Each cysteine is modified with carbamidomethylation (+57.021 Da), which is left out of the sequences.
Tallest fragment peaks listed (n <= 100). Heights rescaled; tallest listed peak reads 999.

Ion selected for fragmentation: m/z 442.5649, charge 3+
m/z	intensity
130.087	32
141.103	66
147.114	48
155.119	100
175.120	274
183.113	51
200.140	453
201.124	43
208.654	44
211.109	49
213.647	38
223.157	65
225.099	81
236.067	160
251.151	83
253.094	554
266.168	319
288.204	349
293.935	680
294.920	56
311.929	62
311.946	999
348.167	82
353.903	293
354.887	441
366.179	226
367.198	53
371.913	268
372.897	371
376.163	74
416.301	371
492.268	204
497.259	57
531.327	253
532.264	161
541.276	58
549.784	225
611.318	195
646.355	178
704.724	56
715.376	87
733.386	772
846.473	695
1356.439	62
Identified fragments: 175.120 -> y1, 288.204 -> y2, 416.301 -> y3, 208.654 -> y3^2, 531.327 -> y4, 266.168 -> y4^2, 646.355 -> y5, 733.386 -> y6, 367.198 -> y6^2, 846.473 -> y7, 492.268 -> y8^2, 549.784 -> y9^2, 715.376 -> y6-H2O, 541.276 -> y9-NH3^2, 211.109 -> b2-NH3, 200.140 -> a2, 183.113 -> internal LS-H2O, 201.124 -> internal LS, 223.157 -> internal HL-CO, 225.099 -> internal DH-CO, 251.151 -> internal HL, 253.094 -> internal DH, 366.179 -> internal IDH
Peptide matches:
1) NIDHLSDDKLR 99%
PTMs: none | Calculated monoisotopic mass: 1324.6735 Da | Mass error: -0.5 ppm | Explained intensity: 56% | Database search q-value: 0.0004 | Protein match: Troponin T, fast skeletal muscle (Tnnt3, Q9QZ47) | Peptide ends: one end was not made by the enzyme | Order not fixed by the main ion series: N1-I2

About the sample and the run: The sample was taken from Mus musculus. Digested with trypsin. Instrument = Q Exactive.